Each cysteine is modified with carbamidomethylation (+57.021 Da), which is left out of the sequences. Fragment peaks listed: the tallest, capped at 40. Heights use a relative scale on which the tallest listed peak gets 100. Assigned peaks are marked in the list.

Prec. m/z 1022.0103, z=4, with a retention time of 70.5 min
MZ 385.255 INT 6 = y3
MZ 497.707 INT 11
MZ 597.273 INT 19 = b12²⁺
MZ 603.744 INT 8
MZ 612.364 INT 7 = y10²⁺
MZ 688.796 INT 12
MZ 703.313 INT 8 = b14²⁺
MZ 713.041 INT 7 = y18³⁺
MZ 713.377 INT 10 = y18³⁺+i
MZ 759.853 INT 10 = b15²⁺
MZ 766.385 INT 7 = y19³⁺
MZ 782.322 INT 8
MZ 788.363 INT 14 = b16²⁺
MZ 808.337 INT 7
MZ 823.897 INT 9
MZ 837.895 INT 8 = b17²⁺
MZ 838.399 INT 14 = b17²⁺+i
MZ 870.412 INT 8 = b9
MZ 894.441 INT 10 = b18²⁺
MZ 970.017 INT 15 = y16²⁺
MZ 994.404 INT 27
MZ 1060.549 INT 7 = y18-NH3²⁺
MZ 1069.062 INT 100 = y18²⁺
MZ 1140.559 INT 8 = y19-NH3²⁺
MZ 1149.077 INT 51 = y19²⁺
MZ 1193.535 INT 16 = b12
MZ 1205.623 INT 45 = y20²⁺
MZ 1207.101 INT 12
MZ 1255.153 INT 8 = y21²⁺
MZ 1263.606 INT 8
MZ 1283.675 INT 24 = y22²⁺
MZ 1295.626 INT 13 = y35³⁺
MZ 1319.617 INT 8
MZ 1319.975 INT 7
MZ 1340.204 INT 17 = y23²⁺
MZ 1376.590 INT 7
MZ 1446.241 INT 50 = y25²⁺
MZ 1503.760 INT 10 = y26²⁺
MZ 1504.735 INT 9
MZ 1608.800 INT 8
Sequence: KAPDAGGCLHADPDLGVLCPTGCQLQEALLQQERPIR as its M+1 isotope, 0.90
PTMs: only the fixed ones
Protein match: Fibrinogen beta chain (FGB, P02675)
Location: 88-124
Species: Homo sapiens
Stretches of unproven order: K1-A2, P3-L9, H10-A11, P13-D14, P20-T21, G22-E27, A28-R34, P35-R37

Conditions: Sample from Homo sapiens. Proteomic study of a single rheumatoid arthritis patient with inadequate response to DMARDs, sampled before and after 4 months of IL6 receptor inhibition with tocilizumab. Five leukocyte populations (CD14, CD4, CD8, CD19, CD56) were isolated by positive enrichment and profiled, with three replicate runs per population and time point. Experimental condition: clinical group: rheumatoid arthritis; material: CD8+ T cells; treatment: tocilizumab; time: 4 months; method: LC-MS/MS Q Exactive. Digested with trypsin. Fragmentation was carried out by HCD.